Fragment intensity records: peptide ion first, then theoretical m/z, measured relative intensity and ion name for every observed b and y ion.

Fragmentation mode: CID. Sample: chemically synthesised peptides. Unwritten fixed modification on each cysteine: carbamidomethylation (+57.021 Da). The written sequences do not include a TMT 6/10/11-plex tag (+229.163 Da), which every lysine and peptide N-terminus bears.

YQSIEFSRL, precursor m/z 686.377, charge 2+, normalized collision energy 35
1084.551   111 "b7+"
997.519   222 "b6+"
979.521   278 "y8+"
851.462   500 "y7+"
850.451   999 "b5+"
764.430   55 "y6+"
721.408   222 "b4+"
651.346   111 "y5+"
620.830   721 "b8++"
608.324   222 "b3+"
522.303   555 "y4+"
521.292   166 "b2+"
393.234   166 "b1+"

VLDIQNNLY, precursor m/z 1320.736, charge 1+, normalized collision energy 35
1139.662   999 "b8+"
1026.578   629 "b7+"
992.505   20 "y8+"
912.535   230 "b6+"
798.492   270 "b5+"
670.434   220 "b4+"
557.350   549 "b3+"
442.323   60 "b2+"

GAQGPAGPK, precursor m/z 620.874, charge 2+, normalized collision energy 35
954.557   140 "y8+"
883.520   290 "y7+"
865.473   120 "b8+"
768.420   559 "b7+"
755.461   999 "y6+"
711.399   529 "b6+"
698.440   719 "y5+"
640.362   80 "b5+"
601.387   190 "y4+"
543.309   799 "b4+"
530.350   829 "y3+"
486.287   909 "b3+"
477.782   30 "y8++"
473.328   689 "y2+"
442.264   30 "y7++"
378.234   30 "y6++"
376.276   350 "y1+"
358.229   390 "b2+"
349.724   20 "y5++"
301.197   20 "y4++"
287.192   190 "b1+"

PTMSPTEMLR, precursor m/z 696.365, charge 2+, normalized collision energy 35
1217.611   453 "b9+"
1104.527   531 "b8+"
1065.507   172 "y9+"
973.486   921 "b7+"
964.459   328 "y8+"
844.444   172 "b6+"
833.419   468 "y7+"
746.387   406 "y6+"
743.396   16 "b5+"
649.334   62 "y5+"
646.343   999 "b4+"
559.311   406 "b3+"
548.286   94 "y4+"
533.257   78 "y9++"
428.271   234 "b2+"
419.243   484 "y3+"
288.203   47 "y2+"

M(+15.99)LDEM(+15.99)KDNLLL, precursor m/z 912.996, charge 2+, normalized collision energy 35
1220.676   30 "y8+"
881.395   999 "b5+"
847.449   70 "b10++"
790.907   40 "b9++"
734.359   20 "b4+"
677.343   40 "b7++"
605.317   30 "b3+"

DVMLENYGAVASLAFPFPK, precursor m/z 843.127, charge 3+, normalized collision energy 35
1392.703   20 "b11+"
1321.666   30 "b10+"
1222.598   50 "b9+"
1151.560   50 "b8+"
1094.539   50 "b7+"
1048.639   30 "y7+"
1042.558   10 "y17++"
977.038   20 "y16++"
935.555   180 "y6+"
931.476   20 "b6+"
864.518   310 "y5+"
855.974   20 "y14++"
817.433   110 "b5+"
798.953   120 "y13++"
717.450   999 "y4+"
688.911   120 "y11++"
688.390   40 "b4+"
653.392   20 "y10++"
620.397   30 "y3+"
603.858   100 "y9++"
575.306   60 "b3+"
524.823   20 "y7++"
473.328   160 "y2+"
432.763   20 "y5++"
376.276   200 "y1+"
359.228   30 "y4++"

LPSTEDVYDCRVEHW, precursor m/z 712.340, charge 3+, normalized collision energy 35
1378.584   10 "y10+"
1249.615   370 "b9+"
1164.489   80 "y8+"
1134.588   50 "b8+"
1001.426   170 "y7+"
971.525   210 "b7+"
965.962   629 "b14++"
897.432   999 "b13++"
896.883   260 "y14++"
886.399   90 "y6+"
872.456   589 "b6+"
848.357   40 "y13++"
832.911   100 "b12++"
804.841   90 "y12++"
783.377   110 "b11++"
757.429   110 "b5+"
754.317   30 "y11++"
726.368   20 "y5+"
689.796   100 "y10++"
632.282   370 "y9++"
628.387   120 "b4+"
582.748   120 "y8++"
570.267   50 "y4+"
527.339   90 "b3+"
501.217   90 "y7++"
471.199   40 "y3+"
443.703   589 "y6++"
440.307   20 "b2+"
343.254   160 "b1+"
342.156   140 "y2+"
205.097   10 "y1+"

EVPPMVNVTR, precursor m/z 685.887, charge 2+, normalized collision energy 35
1196.655   60 "b9+"
1095.607   40 "b8+"
1012.561   220 "y9+"
996.539   60 "b7+"
913.492   999 "y8+"
882.496   80 "b6+"
816.440   70 "y7+"
783.427   140 "b5+"
719.387   10 "y6+"
652.387   30 "b4+"
588.346   30 "y5+"
555.334   50 "b3+"
506.784   10 "y9++"
489.278   200 "y4+"
458.281   430 "b2+"
457.250   70 "y8++"
360.197   70 "y6++"
359.213   529 "b1+"

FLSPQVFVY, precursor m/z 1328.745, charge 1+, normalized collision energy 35
1147.671   999 "b8+"
1048.603   809 "b7+"
901.534   569 "b6+"
839.430   10 "y7+"
802.466   310 "b5+"
752.398   50 "y6+"
577.355   370 "b3+"
490.323   120 "b2+"
377.239   30 "b1+"

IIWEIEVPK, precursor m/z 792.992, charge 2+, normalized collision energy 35
1242.729   230 "y8+"
1209.708   40 "b8+"
1129.646   290 "y7+"
1112.655   579 "b7+"
1013.587   539 "b6+"
943.566   160 "y6+"
884.544   270 "b5+"
814.524   220 "y5+"
771.460   609 "b4+"
701.440   320 "y4+"
642.418   180 "b3+"
621.868   30 "y8++"
572.397   240 "y3+"
565.326   10 "y7++"
473.328   999 "y2+"
472.287   60 "y6++"
456.338   410 "b2+"
376.276   180 "y1+"
343.254   400 "b1+"

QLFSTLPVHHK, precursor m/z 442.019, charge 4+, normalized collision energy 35
806.461   50 "b5+"
705.413   20 "b4+"
647.877   20 "y9++"
618.381   100 "b3+"
574.343   759 "y8++"
530.827   220 "y7++"
480.303   100 "y6++"
471.313   280 "b2+"
469.949   10 "y10+++"
463.933   10 "b10+++"
432.254   10 "y9+++"
423.761   999 "y5++"
383.231   190 "y8+++"
376.276   20 "y1+"
358.229   30 "b1+"
354.220   50 "y7+++"
325.700   20 "y3++"
320.538   30 "y6+++"
282.843   70 "y5+++"
257.171   30 "y2++"

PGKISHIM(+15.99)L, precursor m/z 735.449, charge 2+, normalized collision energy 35
1191.761   10 "b7+"
1143.676   10 "y8+"
1078.677   60 "b6+"
941.618   80 "b5+"
854.586   100 "b4+"
741.502   40 "b3+"
669.902   360 "b8++"
616.312   80 "y5+"
596.384   999 "b7++"
539.842   669 "b6++"
529.280   40 "y4+"
471.313   20 "b5++"
427.797   20 "b4++"
392.221   20 "y3+"
365.202   10 "y6++"

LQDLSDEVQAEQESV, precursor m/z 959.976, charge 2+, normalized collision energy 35
1585.791   73 "b12+"
1457.732   463 "b11+"
1448.639   24 "y13+"
1328.690   390 "b10+"
1257.652   585 "b9+"
1220.528   146 "y11+"
1133.496   73 "y10+"
1129.594   999 "b8+"
1030.525   341 "b7+"
1018.469   49 "y9+"
901.483   609 "b6+"
889.426   244 "y8+"
790.358   512 "y7+"
786.456   219 "b5+"
699.424   341 "b4+"
662.299   171 "y6+"
591.262   98 "y5+"
586.340   146 "b3+"
471.313   73 "b2+"
462.219   122 "y4+"
343.254   49 "b1+"